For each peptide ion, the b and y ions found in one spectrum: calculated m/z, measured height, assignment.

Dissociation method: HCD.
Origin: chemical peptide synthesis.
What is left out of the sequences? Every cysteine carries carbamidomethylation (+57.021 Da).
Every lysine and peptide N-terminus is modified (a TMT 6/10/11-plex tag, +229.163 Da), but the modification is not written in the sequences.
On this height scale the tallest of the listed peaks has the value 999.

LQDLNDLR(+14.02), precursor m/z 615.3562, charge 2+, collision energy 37
{189.135, 190} "y1"
{302.219, 999} "y2"
{343.254, 110} "b1"
{471.313, 60} "b2"
{586.340, 220} "b3"
{644.373, 90} "y5"
{699.424, 40} "b4"
{759.400, 20} "y6"
{813.467, 30} "b5"
{887.458, 40} "y7"
{928.494, 320} "b6"
{1041.578, 20} "b7"

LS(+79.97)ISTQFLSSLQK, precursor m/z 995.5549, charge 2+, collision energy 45
{343.254, 999} "b1"
{376.276, 969} "y1"
{504.334, 549} "y2"
{510.253, 50} "b2"
{617.418, 280} "y3"
{704.450, 300} "y4"
{791.482, 360} "y5"
{904.567, 180} "y6"
{939.475, 30} "b6"
{1051.635, 120} "y7"
{1179.693, 50} "y8"

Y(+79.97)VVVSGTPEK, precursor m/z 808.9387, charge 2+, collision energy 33
{376.276, 589} "y1"
{473.200, 450} "b1"
{505.318, 40} "y2"
{572.268, 380} "b2"
{602.371, 999} "y3"
{671.337, 589} "b3"
{703.419, 120} "y4"
{760.440, 579} "y5"
{770.405, 569} "b4"
{847.472, 569} "y6"
{857.437, 140} "b5"
{914.459, 50} "b6"
{946.541, 270} "y7"
{1015.506, 80} "b7"
{1045.609, 150} "y8"
{1144.677, 90} "y9"
{1241.602, 60} "b9"